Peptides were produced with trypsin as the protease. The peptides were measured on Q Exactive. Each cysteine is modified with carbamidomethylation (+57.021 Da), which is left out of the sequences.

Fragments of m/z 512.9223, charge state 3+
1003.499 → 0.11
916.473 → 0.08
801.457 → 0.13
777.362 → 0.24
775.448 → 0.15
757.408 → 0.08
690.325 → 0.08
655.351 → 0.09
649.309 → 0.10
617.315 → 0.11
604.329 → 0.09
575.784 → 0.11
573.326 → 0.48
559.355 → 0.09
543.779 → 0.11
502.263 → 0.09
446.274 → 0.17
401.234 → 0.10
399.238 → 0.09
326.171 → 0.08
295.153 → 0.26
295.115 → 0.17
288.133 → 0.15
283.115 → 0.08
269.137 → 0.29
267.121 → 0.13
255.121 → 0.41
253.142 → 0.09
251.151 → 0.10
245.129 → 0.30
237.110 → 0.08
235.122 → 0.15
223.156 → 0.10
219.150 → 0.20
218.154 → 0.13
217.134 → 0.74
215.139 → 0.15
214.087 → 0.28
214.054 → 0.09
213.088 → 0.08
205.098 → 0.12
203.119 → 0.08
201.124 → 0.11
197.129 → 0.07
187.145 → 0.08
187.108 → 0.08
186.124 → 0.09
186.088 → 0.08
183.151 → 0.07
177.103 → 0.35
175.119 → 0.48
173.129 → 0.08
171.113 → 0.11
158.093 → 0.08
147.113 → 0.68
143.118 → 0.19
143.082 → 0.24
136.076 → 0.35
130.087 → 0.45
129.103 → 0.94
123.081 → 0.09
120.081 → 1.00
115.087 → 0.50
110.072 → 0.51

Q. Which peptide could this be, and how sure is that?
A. AAPFM[Oxidation]SN[Deamidated]GDRLAAAK
Estimated probability: 0.98
Lower-ranked matches: nothing close

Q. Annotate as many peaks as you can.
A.
147.113 → y(1)+
218.154 → y(2)+
801.457 → y(8)+
401.234 → y(8)++
916.473 → y(9)+
1003.499 → y(10)+
502.263 → y(10)++
575.784 → y(11)++
649.309 → y(12)++
143.082 → b(2)+
129.103 → y(1)-H2O+
130.087 → y(1)-NH3+
201.124 → y(2)-NH3+
543.779 → y(11)-CH4SO++
617.315 → y(12)-CH4SO++
115.087 → a(2)+
120.081 → F immonium

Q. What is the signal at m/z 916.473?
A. The signal at m/z 916.473 is annotated y(9)+: the last 9 residues (NGDRLAAAK), charge 1+.

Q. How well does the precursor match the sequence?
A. Since the calculated m/z is 512.9207, the error works out to +3.1 ppm.

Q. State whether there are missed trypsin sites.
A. 1 skipped, after R10.

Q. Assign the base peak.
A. It is F immonium at m/z 120.081: the immonium ion of phenylalanine.